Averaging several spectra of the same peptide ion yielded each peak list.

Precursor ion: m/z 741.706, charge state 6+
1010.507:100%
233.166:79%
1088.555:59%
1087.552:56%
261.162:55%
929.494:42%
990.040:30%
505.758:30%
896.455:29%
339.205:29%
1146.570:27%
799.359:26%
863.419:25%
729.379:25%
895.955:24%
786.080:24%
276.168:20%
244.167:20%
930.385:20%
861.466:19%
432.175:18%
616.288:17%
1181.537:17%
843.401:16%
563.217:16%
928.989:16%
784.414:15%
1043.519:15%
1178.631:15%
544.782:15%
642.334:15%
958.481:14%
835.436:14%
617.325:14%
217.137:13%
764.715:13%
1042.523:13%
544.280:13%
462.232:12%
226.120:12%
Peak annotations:
- y2, 276.168
- internal-PLQ, 339.205
- b4, 432.175
- y4, 462.232
- y9 2+, 505.758
- b5, 563.217
- y7, 784.414
- y21 3+, 786.080
- y16 2+, 895.955
- y16 2+ isotope, 896.455
- y9, 1010.507
Possible peptides:
1. TTNDMPIVDPQGFDALNLFPLQINPHFTNALPEGHKGETR: 60%

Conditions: Organism of origin: Escherichia coli. Peptide fragmentation: HCD.